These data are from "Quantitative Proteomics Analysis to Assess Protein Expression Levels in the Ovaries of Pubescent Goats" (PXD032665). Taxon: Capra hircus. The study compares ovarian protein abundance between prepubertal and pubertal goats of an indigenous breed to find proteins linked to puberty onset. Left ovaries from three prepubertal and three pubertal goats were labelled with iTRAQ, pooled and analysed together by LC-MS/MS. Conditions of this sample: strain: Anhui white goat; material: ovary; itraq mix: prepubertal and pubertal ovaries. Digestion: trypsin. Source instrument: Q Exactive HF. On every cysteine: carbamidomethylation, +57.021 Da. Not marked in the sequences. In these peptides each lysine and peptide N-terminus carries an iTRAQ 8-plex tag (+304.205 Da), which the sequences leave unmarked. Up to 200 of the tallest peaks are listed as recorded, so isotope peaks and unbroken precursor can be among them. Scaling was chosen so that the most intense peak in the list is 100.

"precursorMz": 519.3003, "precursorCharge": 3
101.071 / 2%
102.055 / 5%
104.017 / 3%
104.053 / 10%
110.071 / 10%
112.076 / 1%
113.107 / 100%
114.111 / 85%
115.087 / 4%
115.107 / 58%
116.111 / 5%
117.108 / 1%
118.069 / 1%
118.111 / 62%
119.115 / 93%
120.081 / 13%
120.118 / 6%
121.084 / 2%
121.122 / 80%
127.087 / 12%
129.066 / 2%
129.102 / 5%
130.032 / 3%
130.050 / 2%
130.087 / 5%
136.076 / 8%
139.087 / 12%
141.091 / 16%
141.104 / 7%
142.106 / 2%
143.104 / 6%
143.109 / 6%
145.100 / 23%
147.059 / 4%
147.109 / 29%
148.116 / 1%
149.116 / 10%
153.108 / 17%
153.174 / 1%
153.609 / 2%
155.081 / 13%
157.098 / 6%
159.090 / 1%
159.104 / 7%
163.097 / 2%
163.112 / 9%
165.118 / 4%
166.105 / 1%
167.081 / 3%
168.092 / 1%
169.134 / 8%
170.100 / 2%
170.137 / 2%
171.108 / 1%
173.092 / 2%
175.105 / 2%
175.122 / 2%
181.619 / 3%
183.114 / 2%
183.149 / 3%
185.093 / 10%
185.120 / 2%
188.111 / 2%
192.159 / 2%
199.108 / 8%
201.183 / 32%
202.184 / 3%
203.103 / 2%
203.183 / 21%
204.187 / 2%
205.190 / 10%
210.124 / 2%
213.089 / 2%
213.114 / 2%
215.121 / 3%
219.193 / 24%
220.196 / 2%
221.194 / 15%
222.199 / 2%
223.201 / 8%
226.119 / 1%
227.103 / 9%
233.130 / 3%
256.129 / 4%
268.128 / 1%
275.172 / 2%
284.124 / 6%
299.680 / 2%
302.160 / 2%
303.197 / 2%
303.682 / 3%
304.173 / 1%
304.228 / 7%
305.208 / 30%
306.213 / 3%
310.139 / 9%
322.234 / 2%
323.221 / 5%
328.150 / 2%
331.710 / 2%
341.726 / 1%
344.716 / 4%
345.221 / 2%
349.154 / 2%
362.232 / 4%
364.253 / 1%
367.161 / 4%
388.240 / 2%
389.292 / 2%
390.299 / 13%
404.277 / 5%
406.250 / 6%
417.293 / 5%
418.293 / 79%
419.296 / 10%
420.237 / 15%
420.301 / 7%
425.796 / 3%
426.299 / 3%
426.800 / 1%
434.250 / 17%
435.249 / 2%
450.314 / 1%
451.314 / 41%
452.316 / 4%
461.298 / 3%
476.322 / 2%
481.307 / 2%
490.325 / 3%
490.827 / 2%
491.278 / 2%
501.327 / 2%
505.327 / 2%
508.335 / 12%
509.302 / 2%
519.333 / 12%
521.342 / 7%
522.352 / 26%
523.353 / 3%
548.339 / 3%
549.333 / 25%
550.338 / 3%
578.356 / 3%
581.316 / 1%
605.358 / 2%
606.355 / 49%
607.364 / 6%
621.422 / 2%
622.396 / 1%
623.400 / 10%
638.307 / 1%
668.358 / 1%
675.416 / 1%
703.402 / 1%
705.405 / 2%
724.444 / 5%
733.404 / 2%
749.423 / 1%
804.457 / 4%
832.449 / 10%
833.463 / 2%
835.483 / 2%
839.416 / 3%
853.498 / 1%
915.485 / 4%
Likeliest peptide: LMGPETTAK 0.99
PTMs: only the fixed ones
Elemental formula: C54[13C]14H118N16[15N]2O20S
Calculated mass: 1554.8901 Da
Taxon: Capra hircus
Observed mass: 1554.879 Da
Fragment ions: 113.107 -> reporter, 119.115 -> reporter, 114.111 -> reporter, 121.122 -> reporter, 418.293 -> b1, 118.111 -> reporter, 115.107 -> reporter, 606.355 -> b3, 451.314 -> y1, 305.208 -> tag ion, 522.352 -> y2, 549.333 -> b2, 390.299 -> a1, 419.296 -> b1 M+1, 104.053 -> immonium M, 832.449 -> b5, 623.400 -> y3, 310.139 -> internal PET-H2O, 521.342 -> a2, 607.364 -> b3 M+1, 120.118 -> reporter, 284.124 -> internal GPE, 102.055 -> immonium E, 116.111 -> reporter, 724.444 -> y4, 804.457 -> a5, 452.316 -> y1 M+1, 915.485 -> b6-H2O, 306.213 -> tag ion M+1, 578.356 -> a3, 550.338 -> b2 M+1, 523.353 -> y2 M+1, 303.197 -> y3-H2O++, 328.150 -> internal PET, 505.327 -> y2-NH3, 835.483 -> y5-H2O, 117.108 -> reporter, 703.402 -> b4, 675.416 -> a4